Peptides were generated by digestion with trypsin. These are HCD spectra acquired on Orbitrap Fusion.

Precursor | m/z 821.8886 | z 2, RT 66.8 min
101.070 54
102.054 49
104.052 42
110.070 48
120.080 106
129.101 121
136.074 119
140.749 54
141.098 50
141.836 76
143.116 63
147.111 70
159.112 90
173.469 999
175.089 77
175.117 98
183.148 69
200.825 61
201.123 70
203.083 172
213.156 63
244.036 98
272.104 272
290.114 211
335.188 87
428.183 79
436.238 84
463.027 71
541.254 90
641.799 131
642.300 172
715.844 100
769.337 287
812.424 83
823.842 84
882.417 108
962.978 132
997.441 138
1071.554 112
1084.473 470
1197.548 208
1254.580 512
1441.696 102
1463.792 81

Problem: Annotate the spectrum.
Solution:
  147.11 y1 +K
  335.19 y3 +TS
  436.24 y4 +T
  769.34 y7 +SMD
  882.42 y8 +I
  997.44 y9 +D
  1084.47 y10 +S
  1197.55 y11 +L
  1254.58 y12 +G
  203.08 b2 +MA
  290.11 b3 +S
  129.10 y1-H2O
  272.10 b3-H2O
  175.09 a2
  201.12 int(LS)
  104.05 imm M

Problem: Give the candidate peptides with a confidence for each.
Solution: MASVGLSDISMDTTSK
Estimated probability: 0.99